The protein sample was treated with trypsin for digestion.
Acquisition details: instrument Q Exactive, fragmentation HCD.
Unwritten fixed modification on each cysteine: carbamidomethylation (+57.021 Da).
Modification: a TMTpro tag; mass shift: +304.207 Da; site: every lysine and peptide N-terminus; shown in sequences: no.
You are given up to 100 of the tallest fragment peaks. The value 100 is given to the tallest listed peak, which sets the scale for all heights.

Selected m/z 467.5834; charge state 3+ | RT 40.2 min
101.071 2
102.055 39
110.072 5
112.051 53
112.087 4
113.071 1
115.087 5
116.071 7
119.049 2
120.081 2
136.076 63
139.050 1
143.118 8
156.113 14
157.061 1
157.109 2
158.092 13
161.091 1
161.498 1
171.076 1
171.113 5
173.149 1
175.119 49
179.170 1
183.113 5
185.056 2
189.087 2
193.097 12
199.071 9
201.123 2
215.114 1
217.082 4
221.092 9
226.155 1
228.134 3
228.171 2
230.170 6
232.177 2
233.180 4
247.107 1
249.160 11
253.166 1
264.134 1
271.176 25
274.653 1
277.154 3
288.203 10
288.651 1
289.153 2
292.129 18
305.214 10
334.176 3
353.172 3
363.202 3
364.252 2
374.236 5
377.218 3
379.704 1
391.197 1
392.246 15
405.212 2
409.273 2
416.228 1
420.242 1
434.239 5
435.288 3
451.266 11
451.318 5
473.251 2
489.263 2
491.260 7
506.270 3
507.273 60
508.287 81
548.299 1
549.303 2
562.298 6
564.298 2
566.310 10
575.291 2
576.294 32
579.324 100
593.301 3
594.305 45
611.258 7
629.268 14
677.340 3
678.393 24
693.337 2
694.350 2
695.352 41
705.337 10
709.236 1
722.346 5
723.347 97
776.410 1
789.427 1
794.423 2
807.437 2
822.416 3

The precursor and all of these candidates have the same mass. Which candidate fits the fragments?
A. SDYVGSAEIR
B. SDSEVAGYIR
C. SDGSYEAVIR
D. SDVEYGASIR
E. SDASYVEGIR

Option B. Matched b and y ions by option: 4 for A, 12 for B, 5 for C, 4 for D and 4 for E.

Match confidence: 0.99
Assigned peaks: 102.055: immonium E | 112.087: immonium R-NH3 | 136.076: immonium Y | 143.118: VA-CO internal | 157.109: y1-H2O | 158.092: y1-NH3 | 171.113: VA internal | 175.119: y1 | 189.087: SE-CO internal | 193.097: GY-CO internal | 199.071: SE-H2O internal | 217.082: SE internal | 221.092: GY internal | 228.134: VAG internal | 249.160: YI-CO internal | 271.176: y2-NH3 | 277.154: YI internal | 288.203: y2 | 292.129: AGY internal | 305.214: intact tag | 334.176: GYI internal | 364.252: a1 | 391.197: VAGY internal | 392.246: b1 | 405.212: AGYI internal | 434.239: y3-NH3 | 451.266: y3 | 489.263: b2-H2O | 491.260: y4-NH3 | 507.273: b2 | 508.287: y4 | 562.298: y5-NH3 | 566.310: a3 | 576.294: b3-H2O | 579.324: y5 | 594.305: b3 | 678.393: y6 | 695.352: a4 | 705.337: b4-H2O | 723.347: b4 | 789.427: y7-H2O | 794.423: a5 | 807.437: y7 | 822.416: b5